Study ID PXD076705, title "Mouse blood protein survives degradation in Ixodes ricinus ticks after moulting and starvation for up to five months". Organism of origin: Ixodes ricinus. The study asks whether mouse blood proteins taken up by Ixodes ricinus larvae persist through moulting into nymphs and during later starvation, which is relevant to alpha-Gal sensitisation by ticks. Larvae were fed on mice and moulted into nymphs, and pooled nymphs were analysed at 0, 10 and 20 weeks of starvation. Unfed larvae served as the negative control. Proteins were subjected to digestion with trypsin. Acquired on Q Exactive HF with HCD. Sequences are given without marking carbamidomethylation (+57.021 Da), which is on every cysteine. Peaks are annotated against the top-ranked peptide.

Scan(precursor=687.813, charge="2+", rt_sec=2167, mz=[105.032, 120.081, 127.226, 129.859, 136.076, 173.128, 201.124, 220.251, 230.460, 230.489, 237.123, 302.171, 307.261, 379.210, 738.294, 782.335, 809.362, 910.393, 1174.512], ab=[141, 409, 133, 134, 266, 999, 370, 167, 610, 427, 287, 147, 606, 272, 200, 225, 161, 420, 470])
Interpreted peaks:
173.13 → a2
1174.51 → y10
910.39 → y8
120.08 → immonium F
201.12 → b2
379.21 → y3
136.08 → immonium Y
302.17 → b3
Possible sequences:
1) TVTYTADEN(deam)GFR (0.80)
Measured neutral mass: 1373.611 Da